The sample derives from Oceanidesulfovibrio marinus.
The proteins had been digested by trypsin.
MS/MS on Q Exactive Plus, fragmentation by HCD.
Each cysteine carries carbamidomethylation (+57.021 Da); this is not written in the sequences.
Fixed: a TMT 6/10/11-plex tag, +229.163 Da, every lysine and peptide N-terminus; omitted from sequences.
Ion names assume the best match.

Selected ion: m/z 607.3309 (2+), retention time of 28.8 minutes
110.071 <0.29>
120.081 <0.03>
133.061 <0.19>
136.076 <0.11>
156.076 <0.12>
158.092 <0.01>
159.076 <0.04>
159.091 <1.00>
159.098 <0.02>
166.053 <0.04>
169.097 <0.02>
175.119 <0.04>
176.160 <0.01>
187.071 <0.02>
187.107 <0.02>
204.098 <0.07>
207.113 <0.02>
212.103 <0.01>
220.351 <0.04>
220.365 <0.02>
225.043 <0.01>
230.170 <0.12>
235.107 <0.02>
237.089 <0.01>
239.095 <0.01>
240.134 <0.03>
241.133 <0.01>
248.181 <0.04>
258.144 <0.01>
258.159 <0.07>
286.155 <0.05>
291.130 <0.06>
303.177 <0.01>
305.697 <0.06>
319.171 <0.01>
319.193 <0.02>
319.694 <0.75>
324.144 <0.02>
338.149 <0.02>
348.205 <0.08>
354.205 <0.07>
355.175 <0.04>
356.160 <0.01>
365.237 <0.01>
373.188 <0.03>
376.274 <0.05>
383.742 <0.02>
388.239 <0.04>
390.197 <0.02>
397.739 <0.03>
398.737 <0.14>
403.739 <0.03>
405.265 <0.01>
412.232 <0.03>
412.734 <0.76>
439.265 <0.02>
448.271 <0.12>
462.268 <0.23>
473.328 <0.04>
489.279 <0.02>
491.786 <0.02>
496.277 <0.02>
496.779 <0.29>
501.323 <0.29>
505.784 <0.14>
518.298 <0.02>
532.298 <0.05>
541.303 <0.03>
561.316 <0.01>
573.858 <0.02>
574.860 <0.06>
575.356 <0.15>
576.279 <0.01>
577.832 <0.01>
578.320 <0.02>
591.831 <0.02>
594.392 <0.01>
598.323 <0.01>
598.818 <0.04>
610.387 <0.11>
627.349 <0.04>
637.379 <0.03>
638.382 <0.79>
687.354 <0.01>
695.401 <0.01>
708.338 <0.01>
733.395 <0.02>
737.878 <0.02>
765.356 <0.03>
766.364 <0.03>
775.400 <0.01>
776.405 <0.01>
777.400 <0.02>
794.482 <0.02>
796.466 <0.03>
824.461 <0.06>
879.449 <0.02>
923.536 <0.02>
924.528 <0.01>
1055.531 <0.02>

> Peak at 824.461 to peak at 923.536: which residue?
They sit 99.075 apart, and that matches valine (V) (residue mass 99.068).

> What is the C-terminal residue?
Asparagine, written N.

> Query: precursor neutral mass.
Mass (neutral) 1212.647 Da, computed as (m/z − 1.00728) × 2.

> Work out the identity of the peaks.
{"110.071": "imm H", "133.061": "y1", "159.076": "int(SA)", "159.091": "imm W", "169.097": "int(VS-H2O)", "187.071": "y2-NH3", "187.107": "int(VS)", "204.098": "y2", "230.170": "intact tag", "240.134": "int(VSA-H2O)", "258.144": "int(VSA)", "258.159": "int(WV-CO)", "286.155": "int(WV)", "291.130": "y3", "319.694": "b4++", "324.144": "int(HW)", "355.175": "int(WVS-H2O)", "373.188": "int(WVS)", "388.239": "b2", "390.197": "y4", "412.734": "b5++", "462.268": "b6++", "473.328": "a3", "496.779": "b7-H2O++", "501.323": "b3", "505.784": "b7++", "532.298": "b8-H2O++", "541.303": "b8++", "576.279": "y5", "598.323": "p-H2O++", "598.818": "p-NH3++", "610.387": "a4", "638.382": "b4", "796.466": "a5", "824.461": "b5", "923.536": "b6"}

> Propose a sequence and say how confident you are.
1. GTLHWVSAN: 0.99